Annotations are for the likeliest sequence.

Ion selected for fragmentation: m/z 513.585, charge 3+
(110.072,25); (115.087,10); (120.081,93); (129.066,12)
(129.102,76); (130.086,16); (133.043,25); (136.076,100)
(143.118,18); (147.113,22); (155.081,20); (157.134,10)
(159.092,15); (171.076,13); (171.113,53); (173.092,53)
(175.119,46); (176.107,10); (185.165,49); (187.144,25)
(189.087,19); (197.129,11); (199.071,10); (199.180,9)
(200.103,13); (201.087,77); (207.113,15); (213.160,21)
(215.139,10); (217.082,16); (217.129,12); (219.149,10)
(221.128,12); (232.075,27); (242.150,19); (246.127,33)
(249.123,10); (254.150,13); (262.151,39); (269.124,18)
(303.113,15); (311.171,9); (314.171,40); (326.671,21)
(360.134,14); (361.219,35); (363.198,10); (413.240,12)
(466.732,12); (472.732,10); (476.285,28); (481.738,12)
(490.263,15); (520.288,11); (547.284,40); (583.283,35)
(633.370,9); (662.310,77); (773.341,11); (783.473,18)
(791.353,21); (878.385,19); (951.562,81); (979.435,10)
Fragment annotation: y1 (175.12) | y2 (262.15) | y3 (361.22) | y4 (490.26) | y5 (547.28) | y6 (662.31) | y7 (791.35) | y8 (878.39) | y9 (979.44) | b2 (201.09) | b3 (314.17) | b4 (413.24) | y7-H2O (773.34) | a2 (173.09) | immonium F (120.08)
Possible identities:
1. AELVFTSEN(deam)GEVSR 99%
Modified residues: deamidation on N9; Chemical formula: C65H103N17O26; Theoretical neutral mass: 1537.7260 Da; Species: Acetivibrio thermocellus; Measured neutral mass: 1537.733 Da; Order not fixed by the main ion series: A1-E2

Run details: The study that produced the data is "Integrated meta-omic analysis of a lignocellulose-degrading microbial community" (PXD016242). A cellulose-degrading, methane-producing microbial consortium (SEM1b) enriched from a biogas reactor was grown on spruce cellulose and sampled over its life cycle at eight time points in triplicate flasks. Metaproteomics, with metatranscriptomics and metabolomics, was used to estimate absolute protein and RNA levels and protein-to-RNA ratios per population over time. The sample: organism: SEM1b microbial consortium (Ruminiclostridium thermocellum, Coprothermobacter proteolyticus, Methanothermobacter thermautotrophicus and others); material: cells from culture; medium: spruce cellulose medium; time: 23 h. The peptides result from digestion with trypsin. Acquisition: HCD on Q Exactive.